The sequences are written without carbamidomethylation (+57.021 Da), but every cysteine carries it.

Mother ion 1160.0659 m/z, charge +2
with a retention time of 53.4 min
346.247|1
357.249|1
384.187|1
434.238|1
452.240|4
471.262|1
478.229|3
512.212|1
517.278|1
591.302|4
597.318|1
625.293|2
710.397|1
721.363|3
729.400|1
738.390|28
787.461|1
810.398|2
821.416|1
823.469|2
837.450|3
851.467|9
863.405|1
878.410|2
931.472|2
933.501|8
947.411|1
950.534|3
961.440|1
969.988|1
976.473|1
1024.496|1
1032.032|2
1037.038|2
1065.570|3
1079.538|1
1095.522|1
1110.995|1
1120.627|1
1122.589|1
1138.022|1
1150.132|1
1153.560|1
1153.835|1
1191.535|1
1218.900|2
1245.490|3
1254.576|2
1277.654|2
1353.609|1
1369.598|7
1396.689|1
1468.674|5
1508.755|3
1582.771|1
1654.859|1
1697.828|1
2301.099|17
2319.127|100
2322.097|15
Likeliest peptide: YSNIFIIVDTETNEYCLPK
Assignment confidence: 99%
Runners-up: none close
Modified residues: only the fixed ones | Chemical formula: C105H159N23O34S | Calculated mass: 2318.1141 Da | Precursor error: +1.4 ppm | Intensity explained: 65% | Bond coverage: 10 of 18 | Source protein: 3-dehydroquinate synthase (SAMN05444388_11541, A0A1M5UYG7) | Location: 39-57 | Precursor neutral mass: 2318.117 Da | Residues whose order the peaks leave open: Y1-I4, T10-E11, N13-Y15, L17-K19
Fragment matches:
357.25	y3
478.23	b4
517.28	y4
625.29	b5
721.36	b6-NH3
738.39	b6
823.47	a7
851.47	b7
933.50	b8-NH3
950.53	b8
1024.50	y8
1065.57	b9
1254.58	y10
1277.65	b11-H2O
1369.60	y11
1396.69	b12
1468.67	y12
2319.13	prec

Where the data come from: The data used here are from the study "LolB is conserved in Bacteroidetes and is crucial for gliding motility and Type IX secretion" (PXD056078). Species of origin: Flavobacterium johnsoniae. Digestion enzyme: trypsin. Note that the instrument was timsTOF Pro.